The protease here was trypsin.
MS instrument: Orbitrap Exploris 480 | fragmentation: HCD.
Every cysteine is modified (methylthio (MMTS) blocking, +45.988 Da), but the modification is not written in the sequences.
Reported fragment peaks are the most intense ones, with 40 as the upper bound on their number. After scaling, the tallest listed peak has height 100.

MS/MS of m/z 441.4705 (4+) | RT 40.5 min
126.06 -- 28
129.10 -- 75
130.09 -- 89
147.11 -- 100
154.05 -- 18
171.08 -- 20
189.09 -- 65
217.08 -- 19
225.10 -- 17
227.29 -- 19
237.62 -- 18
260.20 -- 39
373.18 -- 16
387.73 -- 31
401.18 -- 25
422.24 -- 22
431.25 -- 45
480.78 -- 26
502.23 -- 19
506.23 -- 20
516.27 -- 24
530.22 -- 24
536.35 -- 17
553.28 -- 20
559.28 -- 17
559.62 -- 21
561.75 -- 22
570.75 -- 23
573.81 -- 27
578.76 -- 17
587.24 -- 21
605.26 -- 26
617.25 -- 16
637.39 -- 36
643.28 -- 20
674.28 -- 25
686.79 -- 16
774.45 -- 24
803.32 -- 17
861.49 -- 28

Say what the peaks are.
y1 +K = 147.11, y2 +I = 260.20, y4 +YI = 536.35, y5 +T = 637.39, y6 +H = 774.45, y6^2 = 387.73, y7 +S = 861.49, y7^2 = 431.25, y8^2 +V = 480.78, y10^2 +GE = 573.81, y13^3 +REN(+0.98) = 516.27, y14^3 +E = 559.28, b2 +SE = 217.08, b3 +R = 373.18, b4 +E = 502.23, b5 +N(+0.98) = 617.25, b6 +G = 674.28, b7 +E = 803.32, y1-H2O = 129.10, y1-NH3 = 130.09, y7-H2O^2 = 422.24, b11-H2O^2 = 605.26, b12-H2O^2 = 686.79, a2 = 189.09, SH internal = 225.10, REN(+0.98) internal = 401.18, EREN(+0.98) internal = 530.22, y14^3 M+1 = 559.62

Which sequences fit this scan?
1. SEREN(+0.98)GEVSHTYIIK (98%)

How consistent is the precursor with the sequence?
Computed m/z 441.4706, giving -0.3 ppm error.

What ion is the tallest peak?
The identity of the m/z 147.11 peak is y1: the last residue (K), charge 1+.

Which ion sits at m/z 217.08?
At m/z 217.08: b2, corresponding to the first 2 residues (SE), charge 1+.